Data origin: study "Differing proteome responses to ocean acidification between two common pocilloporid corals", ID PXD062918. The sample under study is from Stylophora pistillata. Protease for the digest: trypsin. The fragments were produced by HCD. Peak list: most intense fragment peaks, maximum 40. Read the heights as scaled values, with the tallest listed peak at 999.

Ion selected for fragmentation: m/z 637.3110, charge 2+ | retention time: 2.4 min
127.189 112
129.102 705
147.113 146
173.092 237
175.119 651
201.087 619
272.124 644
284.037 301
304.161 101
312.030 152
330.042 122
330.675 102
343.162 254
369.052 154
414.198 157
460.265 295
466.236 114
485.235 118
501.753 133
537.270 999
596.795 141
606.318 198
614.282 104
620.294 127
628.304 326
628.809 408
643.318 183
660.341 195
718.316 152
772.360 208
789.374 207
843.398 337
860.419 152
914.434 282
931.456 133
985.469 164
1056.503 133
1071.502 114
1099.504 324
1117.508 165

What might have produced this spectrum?
AEAAAAEAERER
Chance of being right: 99%

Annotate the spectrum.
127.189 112 n/a
129.102 705 n/a
147.113 146 n/a
173.092 237 a2
175.119 651 y1
201.087 619 b2
272.124 644 b3
284.037 301 n/a
304.161 101 y2
312.030 152 n/a
330.042 122 n/a
330.675 102 n/a
343.162 254 b4
369.052 154 n/a
414.198 157 b5
460.265 295 y3
466.236 114 y8++
485.235 118 b6
501.753 133 y9++
537.270 999 y10++
596.795 141 n/a
606.318 198 n/a
614.282 104 b7
620.294 127 n/a
628.304 326 parent-H2O++
628.809 408 parent-H2O++ isotope
643.318 183 y5-NH3
660.341 195 y5
718.316 152 n/a
772.360 208 y6-NH3
789.374 207 y6
843.398 337 y7-NH3
860.419 152 y7
914.434 282 y8-NH3
931.456 133 y8
985.469 164 y9-NH3
1056.503 133 y10-NH3
1071.502 114 a11
1099.504 324 b11
1117.508 165 n/a

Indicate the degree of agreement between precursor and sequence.
That is an error of +1.3 ppm, since the calculated m/z is 637.3102.

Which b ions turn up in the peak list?
b2, b3, b4, b5, b6, b7 and b11.

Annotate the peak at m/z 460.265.
mz=460.265; ion=y3; description=the last 3 residues (RER), charge 1+